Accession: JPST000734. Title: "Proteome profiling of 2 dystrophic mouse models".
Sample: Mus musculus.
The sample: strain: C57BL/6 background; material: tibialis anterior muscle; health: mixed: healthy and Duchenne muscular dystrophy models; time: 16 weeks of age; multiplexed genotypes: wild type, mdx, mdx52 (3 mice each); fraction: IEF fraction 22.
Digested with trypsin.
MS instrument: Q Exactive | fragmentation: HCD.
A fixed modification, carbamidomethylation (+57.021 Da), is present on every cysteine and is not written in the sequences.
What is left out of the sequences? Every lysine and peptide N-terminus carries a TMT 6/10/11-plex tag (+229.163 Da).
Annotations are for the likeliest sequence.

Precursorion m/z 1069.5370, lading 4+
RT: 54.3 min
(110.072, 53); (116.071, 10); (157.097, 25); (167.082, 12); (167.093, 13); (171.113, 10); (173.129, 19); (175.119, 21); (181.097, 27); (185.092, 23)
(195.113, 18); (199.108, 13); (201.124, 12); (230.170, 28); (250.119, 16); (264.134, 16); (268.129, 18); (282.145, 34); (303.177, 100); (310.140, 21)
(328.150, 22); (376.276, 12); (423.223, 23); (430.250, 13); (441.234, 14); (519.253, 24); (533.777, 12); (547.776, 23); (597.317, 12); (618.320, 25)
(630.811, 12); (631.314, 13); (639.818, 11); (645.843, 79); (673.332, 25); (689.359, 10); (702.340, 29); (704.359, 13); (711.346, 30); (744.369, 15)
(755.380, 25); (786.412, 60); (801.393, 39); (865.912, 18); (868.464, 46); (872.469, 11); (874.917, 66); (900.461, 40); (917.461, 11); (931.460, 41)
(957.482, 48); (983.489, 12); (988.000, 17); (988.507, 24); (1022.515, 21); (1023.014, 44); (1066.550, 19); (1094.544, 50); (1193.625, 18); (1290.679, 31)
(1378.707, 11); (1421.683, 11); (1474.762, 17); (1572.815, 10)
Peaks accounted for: 175.119 y1+ +R, 303.177 y3+ +AG, 519.253 y5+ +TD, 618.320 y6+ +V, 755.380 y7+ +H, 868.464 y8+ +L, 983.489 y9+ +D, 1193.625 y11+ +PL, 597.317 y11++, 1290.679 y12+ +P, 645.843 y12++, 689.359 y13++ +S, 1474.762 y14+ +P, 786.412 y15++ +P, 430.250 b2+ +AE, 673.332 b4+ +NE, 744.369 b5+ +A, 801.393 b6+ +G, 900.461 b7+ +V, 957.482 b8+ +G, 1094.544 b9+ +H, 547.776 b9++, 639.818 b11++ +PS, 1421.683 b12+ +E(+14.02), 711.346 b12++, 874.917 b15++ +PTE, 931.460 b16++ +I, 988.000 b17++ +L, 630.811 b11-H2O++, 702.340 b12-H2O++, 865.912 b15-H2O++, 1022.515 b18-H2O++, 1023.014 b18-NH3++, 872.469 a7+, 1066.550 a9+, 157.097 internal GV, 167.082 internal PS-H2O, 171.113 internal PT-CO, 173.129 internal LS-CO, 181.097 internal PT-H2O, 185.092 internal PS, 195.113 internal PP, 199.108 internal PT, 201.124 internal LS, 264.134 internal SPP-H2O, 282.145 internal SPP, 310.140 internal PSE(+14.02)-H2O, 328.150 internal PSE(+14.02), 423.223 internal PPLD, 441.234 internal PTEI, 110.072 immonium H, 230.170 whole tag, 631.314 b11-H2O++ 13C, 988.507 b17++ 13C
Best hit: AENEAGVGHPSE(+14.02)PTEILSIEDPTSPPSPPLDLHVTDAGR
Probability: 90%
Could also be: nothing close
Mods: methylation on E12
Elemental formula: C182[13C]4H293N48[15N]O66
Calculated monoisotopic mass: 4274.1182 Da
Cleavages seen: 24 of 38
Measured neutral mass: 4274.119 Da
Order taken from the database: A1-E2, N3-E4, P10-S11, P13-E15, S18-S24, P29-L30, T35-D36, A37-G38